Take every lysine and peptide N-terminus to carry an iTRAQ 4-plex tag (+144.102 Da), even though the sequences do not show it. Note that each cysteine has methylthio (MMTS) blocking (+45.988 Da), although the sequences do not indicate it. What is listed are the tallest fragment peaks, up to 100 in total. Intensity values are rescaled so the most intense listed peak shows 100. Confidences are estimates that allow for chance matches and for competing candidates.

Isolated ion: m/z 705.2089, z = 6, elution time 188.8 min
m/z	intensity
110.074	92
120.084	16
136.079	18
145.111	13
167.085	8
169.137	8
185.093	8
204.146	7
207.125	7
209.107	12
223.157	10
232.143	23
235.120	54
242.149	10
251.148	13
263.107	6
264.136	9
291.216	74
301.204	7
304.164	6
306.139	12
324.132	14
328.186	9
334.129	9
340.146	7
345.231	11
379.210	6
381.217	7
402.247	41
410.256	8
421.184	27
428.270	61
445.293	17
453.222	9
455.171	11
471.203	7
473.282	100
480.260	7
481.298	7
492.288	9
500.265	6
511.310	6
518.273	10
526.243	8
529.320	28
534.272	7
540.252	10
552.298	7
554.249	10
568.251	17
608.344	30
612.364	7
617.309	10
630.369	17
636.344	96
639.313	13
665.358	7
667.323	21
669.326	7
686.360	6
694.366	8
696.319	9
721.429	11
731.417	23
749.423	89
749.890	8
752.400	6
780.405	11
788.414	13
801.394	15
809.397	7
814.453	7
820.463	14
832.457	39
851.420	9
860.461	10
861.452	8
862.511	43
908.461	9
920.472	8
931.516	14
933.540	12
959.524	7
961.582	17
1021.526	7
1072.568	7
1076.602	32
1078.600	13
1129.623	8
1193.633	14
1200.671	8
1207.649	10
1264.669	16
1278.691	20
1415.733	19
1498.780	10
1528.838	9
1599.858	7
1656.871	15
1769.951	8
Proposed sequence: SIGAYLLVDMAHIAGLVATGLHPSPVPHADFVTTTTHK
P(correct): 99%
Modified residues: only the fixed ones
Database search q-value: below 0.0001
From protein: Serine hydroxymethyltransferase (glyA, B5ELV3)
Protein positions: 193-230
Species: Acidithiobacillus ferrooxidans
Labelled peaks: b4 at 473.28, b5 at 636.34, Imm-H at 110.07, b6 at 749.42, y1 at 291.22, y2 at 428.27, int(HP) at 235.12, b7 at 862.51, b3 at 402.25, y6 at 832.46, b9 at 1076.60, y3 at 529.32, int(PHAD) at 421.18, y5 at 731.42, b1 at 232.14, int(PHADFV) at 667.32, b11 at 1278.69, b12 at 1415.73, y4 at 630.37, int(PHADF) at 568.25, b8 at 961.58, Imm-F at 120.08, y10 at 1264.67, b15 at 1656.87, int(HAD) at 324.13, y7 at 931.52, y9 at 1193.63, y8 at 1078.60, int(HI) at 251.15, int(DMAH) at 455.17, b2 at 345.23, y12 at 1498.78, b10 at 1207.65, int(IGA) at 242.15, int(LVD) at 328.19, b13 at 1528.84, b16 at 1769.95, y12++ at 749.89, int(PS) at 185.09, b14 at 1599.86, int(HP-CO) at 207.13, a1 at 204.15, y6-H2O at 814.45, y4-H2O at 612.36, y12+++ at 500.27, int(HIAG) at 379.21, y3-H2O at 511.31

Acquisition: Organism: Acidithiobacillus ferrooxidans ATCC 53993. Experimental condition: strain: ATCC 53993; material: cells; itraq mix: control (114), adapted to 100 mM CdSO4 (115), 60 min shock in 75 mM CdSO4 (116). Digestion enzyme: trypsin. Data acquired on TripleTOF 5600.